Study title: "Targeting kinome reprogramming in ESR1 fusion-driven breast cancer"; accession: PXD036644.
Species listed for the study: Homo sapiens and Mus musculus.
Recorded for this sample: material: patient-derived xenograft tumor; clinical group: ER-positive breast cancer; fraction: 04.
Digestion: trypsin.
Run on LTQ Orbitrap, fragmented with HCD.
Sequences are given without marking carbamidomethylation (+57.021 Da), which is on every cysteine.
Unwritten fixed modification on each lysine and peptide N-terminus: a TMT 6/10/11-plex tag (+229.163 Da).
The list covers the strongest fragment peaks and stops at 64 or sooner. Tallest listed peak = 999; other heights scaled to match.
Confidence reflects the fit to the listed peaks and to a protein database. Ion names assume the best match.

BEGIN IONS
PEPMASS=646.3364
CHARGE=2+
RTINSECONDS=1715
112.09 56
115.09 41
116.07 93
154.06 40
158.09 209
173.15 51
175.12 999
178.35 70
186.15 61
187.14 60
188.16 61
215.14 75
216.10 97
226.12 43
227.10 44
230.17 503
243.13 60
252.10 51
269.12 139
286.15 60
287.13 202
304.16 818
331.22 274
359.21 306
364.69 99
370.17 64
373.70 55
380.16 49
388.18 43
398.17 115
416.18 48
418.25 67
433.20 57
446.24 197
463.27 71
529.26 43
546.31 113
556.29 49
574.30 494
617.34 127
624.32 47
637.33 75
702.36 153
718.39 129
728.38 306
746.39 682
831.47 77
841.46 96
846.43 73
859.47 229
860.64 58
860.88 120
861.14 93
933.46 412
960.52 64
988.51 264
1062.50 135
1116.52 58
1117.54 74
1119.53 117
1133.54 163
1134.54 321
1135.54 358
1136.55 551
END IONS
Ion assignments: 112.09 is imm(R-NH3), 158.09 is y1-NH3, 175.12 is y1, 187.14 is internal-TL-CO, 215.14 is internal-TL, 216.10 is internal-SQ, 230.17 is tag ion, 243.13 is internal-LE, 286.15 is y2-H2O, 287.13 is y2-NH3, 304.16 is y2, 331.22 is a1, 359.21 is b1, 388.18 is internal-SQAT, 416.18 is y3-NH3, 418.25 is a2, 433.20 is y3, 446.24 is b2, 529.26 is y4-NH3, 546.31 is a3, 556.29 is b3-H2O, 574.30 is b3, 637.33 is p-H2O(2+), 728.38 is b5-H2O, 746.39 is b5, 831.47 is a6, 841.46 is b6-H2O, 846.43 is y7, 859.47 is b6, 933.46 is y8, 960.52 is a7, 988.51 is b7
Call: ESQATLEER
Reliability: high, 99%
Competing matches: none in contention
PTMs: only the fixed ones | Formula: C50[13C]4H91N14[15N]O21 | Error: -2.8 ppm | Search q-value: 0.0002 | From protein: Protein O-GlcNAcase (OGA, O60502) | Residues: 5-13